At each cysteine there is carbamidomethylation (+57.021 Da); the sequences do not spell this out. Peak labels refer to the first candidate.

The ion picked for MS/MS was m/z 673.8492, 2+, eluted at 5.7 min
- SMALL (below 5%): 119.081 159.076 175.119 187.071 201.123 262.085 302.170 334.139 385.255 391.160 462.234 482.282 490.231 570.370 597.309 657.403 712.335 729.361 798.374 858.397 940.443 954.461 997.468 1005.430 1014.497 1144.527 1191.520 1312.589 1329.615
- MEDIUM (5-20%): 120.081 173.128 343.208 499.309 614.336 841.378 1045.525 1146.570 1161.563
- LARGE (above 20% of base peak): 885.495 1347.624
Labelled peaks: 175.119 y1; 385.255 y3; 570.370 y5; 657.403 y6; 885.495 y8; 1045.525 y9; 1146.570 y10; 201.123 b2; 302.170 b3; 173.128 a2
Match: TVTCPMSGKPLR
Estimated probability: 99%
Calculated mass: 1345.6846 Da; Error: -0.6 ppm; Matched intensity: 22%; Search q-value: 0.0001; Measured neutral mass: 1345.684 Da; Stretches of unproven order: T1-V2, P5-M6, G8-K9, P10-L11
Likely also present: GEFGVEDDRPAR/2 at m/z 674.32, with 187.071 b2; 334.139 b3; 343.208 y3; 391.160 b4; 490.231 b5; 499.309 y4; 614.336 y5; 729.361 y6; 1005.430 b9; 1014.497 y9; 1161.563 y10

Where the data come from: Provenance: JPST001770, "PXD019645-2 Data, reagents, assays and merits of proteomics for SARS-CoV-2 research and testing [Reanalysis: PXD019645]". Enzymatic digestion was performed using trypsin. Measured on Orbitrap Fusion Lumos.